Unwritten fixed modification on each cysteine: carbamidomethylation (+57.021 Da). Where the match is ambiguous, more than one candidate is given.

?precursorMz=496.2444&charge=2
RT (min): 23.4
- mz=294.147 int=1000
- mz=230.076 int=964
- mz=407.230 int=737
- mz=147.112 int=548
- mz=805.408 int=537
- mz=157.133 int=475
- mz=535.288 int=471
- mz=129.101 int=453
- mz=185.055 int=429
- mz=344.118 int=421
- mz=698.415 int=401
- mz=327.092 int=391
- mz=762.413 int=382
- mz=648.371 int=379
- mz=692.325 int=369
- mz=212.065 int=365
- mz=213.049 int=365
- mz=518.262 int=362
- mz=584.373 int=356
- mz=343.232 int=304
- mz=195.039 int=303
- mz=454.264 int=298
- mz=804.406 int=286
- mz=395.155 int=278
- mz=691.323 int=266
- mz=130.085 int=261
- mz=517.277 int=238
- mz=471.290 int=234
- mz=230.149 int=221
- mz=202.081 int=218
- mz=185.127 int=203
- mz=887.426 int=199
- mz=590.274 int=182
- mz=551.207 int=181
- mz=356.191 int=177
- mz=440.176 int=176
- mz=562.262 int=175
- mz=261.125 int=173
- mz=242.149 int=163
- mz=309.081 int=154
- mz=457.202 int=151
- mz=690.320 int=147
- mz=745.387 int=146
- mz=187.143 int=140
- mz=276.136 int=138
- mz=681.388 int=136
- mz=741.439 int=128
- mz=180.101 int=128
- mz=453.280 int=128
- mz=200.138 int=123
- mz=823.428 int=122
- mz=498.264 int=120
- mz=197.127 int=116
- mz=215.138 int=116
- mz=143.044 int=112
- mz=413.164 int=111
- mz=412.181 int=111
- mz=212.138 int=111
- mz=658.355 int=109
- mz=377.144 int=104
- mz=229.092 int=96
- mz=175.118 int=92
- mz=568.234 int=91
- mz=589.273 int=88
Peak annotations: y1 (147.112) | y2 (294.147) | y3 (407.230) | y4 (535.288) | y5 (648.371) | y6 (762.413) | b2 (230.076) | b3 (344.118) | b4 (457.202) | y1-H2O (129.101) | y1-NH3 (130.085) | y2-CH4SO (230.149) | y2-H2O (276.136) | y3-CH4SO (343.232) | y4-CH4SO (471.290) | y4-H2O (517.277) | y4-NH3 (518.262) | y5-CH4SO (584.373) | y6-CH4SO (698.415) | y6-NH3 (745.387) | b2-H2O (212.065) | b2-NH3 (213.049) | b3-NH3 (327.092) | b4-NH3 (440.176) | b5-NH3 (568.234) | a2 (202.081) | internal NN (229.092) | internal LQ (242.149) | internal IM(+15.99) (261.125) | internal NLQ (356.191)
Best candidate: DNNLQIM(+15.99)K - very high
Calculated monoisotopic mass: 990.4804 Da
Mass error: -6.2 ppm
Protein match: Glycosidase (Fjoh_0171, A5FNK7)

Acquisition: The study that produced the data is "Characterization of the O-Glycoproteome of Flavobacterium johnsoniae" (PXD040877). Source species: Flavobacterium johnsoniae UW101. The sample was digested using trypsin. These spectra were measured on Orbitrap Fusion Lumos.